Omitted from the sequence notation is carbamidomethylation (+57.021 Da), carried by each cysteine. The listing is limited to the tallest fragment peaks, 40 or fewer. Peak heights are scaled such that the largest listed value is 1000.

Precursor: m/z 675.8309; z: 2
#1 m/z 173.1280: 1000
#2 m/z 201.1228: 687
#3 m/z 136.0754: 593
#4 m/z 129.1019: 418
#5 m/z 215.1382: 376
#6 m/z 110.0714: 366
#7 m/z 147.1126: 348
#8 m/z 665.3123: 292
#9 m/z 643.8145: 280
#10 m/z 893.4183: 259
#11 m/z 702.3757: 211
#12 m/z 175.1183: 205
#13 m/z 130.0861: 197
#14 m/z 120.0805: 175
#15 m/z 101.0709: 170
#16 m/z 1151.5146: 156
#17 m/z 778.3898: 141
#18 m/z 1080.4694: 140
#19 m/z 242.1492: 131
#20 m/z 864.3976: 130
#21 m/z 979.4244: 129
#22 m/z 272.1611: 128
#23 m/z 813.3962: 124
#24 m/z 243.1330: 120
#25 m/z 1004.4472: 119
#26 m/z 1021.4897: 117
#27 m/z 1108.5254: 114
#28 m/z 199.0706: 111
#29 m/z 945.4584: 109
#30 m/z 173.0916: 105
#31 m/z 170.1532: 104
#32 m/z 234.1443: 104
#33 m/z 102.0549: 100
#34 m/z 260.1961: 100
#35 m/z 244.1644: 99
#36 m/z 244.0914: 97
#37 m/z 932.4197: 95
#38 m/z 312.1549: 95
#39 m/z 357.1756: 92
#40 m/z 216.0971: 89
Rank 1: ELYDQGGEQAIK
Confidence: 0.90
Other possibilities: none
Modifications: none; Molecular formula: C58H91N15O22; Theoretical neutral mass: 1349.6463 Da; Error: +0.7 ppm; Cleavages seen: 5 of 11; Source protein: DnaJ homolog subfamily A member 1 (dnaja, A0A8M9PNG1); Position in protein: 62-73; Neutral mass: 1349.647 Da; Residues the ladder does not order: E1-L2, D4-Q5, G6-A10
Interpreted peaks: [(136.0754, "imm(Y)"), (129.1019, "y1-H2O"), (215.1382, "a2"), (147.1126, "y1"), (702.3757, "y7"), (130.0861, "y1-NH3"), (101.0709, "imm(Q)"), (243.1330, "b2"), (1108.5254, "y10"), (945.4584, "y9"), (102.0549, "a1"), (260.1961, "y2"), (244.0914, "int(GGE)")]

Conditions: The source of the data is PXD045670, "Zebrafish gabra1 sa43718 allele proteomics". The sample analysed here came from Danio rerio. TCA precipitation, PreOmics iST tryptic digestion, C18 nanoLC (180 min gradient), Q Exactive Plus DDA top10 positive mode, label-free spectral counts. Recorded for this sample: material: whole brain homogenate. The digest was prepared with trypsin.